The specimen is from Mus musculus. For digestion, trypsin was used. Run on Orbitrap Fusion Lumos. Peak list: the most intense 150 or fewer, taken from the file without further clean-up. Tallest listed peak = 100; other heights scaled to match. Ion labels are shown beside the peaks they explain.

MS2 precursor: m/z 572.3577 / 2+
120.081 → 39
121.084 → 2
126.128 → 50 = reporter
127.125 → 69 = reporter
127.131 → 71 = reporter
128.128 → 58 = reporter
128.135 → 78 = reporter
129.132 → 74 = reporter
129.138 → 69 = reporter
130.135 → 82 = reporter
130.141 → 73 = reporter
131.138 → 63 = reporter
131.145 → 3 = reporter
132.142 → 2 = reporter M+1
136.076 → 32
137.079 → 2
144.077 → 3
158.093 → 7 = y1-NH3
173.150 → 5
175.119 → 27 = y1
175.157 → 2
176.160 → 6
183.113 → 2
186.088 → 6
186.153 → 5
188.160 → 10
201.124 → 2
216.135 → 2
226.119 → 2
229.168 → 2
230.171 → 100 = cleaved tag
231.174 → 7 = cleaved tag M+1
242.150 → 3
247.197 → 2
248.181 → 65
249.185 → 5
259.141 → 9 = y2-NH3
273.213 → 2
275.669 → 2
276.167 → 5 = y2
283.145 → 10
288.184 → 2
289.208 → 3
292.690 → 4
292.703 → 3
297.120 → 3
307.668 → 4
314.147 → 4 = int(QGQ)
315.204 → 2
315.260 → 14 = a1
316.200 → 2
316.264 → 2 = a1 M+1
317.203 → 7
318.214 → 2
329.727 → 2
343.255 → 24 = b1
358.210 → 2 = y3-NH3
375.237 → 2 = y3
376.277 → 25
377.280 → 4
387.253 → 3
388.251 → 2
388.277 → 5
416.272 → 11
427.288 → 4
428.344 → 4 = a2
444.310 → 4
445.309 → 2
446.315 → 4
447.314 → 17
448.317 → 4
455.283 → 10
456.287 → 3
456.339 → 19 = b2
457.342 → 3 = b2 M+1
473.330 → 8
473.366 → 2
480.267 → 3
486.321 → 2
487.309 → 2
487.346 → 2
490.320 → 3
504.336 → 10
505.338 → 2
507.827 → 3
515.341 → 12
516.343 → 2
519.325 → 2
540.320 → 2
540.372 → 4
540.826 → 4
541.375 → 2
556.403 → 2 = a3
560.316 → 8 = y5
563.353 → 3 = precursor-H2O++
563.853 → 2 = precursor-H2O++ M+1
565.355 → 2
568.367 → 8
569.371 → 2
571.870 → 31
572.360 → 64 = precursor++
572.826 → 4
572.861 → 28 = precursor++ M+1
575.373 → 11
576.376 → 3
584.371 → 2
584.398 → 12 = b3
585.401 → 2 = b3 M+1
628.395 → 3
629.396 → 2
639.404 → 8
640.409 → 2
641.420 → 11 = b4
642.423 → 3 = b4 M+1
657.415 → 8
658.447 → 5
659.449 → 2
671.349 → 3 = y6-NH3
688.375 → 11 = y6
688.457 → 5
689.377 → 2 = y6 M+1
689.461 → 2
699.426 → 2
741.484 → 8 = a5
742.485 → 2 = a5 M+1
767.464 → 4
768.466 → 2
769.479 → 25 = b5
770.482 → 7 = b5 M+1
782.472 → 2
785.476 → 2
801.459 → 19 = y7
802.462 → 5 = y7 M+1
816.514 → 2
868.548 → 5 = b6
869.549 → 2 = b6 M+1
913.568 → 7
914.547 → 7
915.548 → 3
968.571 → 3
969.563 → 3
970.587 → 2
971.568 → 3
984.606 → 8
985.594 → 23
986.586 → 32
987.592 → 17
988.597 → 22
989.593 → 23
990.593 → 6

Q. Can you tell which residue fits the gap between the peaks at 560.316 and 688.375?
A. The separation is 128.059, consistent with glutamine (Q) at residue mass 128.059.

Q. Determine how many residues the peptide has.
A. 8 residues long.

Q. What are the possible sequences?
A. {"(tmt)-LIQGQVTR": "99%"}
Probably co-isolated: (tmt)-GPAAIQK(tmt), 2+, precursor 571.87. Ions: 376.277 y1; 455.283 b3; 504.336 y2; 639.404 b5; 688.457 y4; 767.464 b6